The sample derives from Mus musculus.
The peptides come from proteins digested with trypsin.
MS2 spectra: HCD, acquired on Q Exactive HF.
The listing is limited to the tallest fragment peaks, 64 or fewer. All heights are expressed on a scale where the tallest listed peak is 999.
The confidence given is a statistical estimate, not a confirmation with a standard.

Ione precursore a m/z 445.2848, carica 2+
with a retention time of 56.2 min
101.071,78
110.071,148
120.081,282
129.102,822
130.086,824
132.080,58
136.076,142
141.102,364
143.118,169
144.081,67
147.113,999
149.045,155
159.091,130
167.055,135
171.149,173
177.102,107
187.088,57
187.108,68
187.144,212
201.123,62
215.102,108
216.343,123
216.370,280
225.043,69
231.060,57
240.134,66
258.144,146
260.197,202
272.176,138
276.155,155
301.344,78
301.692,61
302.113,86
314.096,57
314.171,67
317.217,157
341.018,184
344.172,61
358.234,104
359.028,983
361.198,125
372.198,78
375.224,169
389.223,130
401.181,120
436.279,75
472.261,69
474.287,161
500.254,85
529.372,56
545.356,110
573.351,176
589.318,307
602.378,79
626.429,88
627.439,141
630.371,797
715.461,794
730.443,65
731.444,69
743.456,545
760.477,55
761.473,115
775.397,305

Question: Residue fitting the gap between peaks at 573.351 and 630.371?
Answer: Peak-to-peak difference 57.020; matches glycine (G), residue mass 57.021.

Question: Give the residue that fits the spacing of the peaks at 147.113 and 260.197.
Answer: Difference 113.084, in line with leucine or isoleucine (L/I) (residue mass 113.084).

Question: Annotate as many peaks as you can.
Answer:
| m/z | ion |
|---|---|
| 147.113 | y1 +K |
| 260.197 | y2 +L |
| 317.217 | y3 +G |
| 529.372 | y5 +LV |
| 361.198 | b3 +GFR |
| 573.351 | b5 +LV |
| 630.371 | b6 +G |
| 743.456 | b7 +L |
| 129.102 | y1-H2O |
| 130.086 | y1-NH3 |
| 187.088 | b2-H2O |
| 344.172 | b3-NH3 |
| 177.102 | a2 |
| 545.356 | a5 |
| 602.378 | a6 |
| 715.461 | a7 |
| 436.279 | p-H2O++ |
| 120.081 | imm F |

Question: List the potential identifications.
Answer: GFRLVGLK
Reliability: high
Also possible: -

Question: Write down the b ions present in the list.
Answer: b3, b5, b6 and b7.

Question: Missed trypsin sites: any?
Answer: The enzyme failed to cut after R3, giving a count of 1.

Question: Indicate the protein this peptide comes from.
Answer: Nucleoside diphosphate kinase A (Nme1, P15532), residues 32 to 39 (other genes whose proteins hold it: 1).

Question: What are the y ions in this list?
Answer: y1, y2, y3 and y5.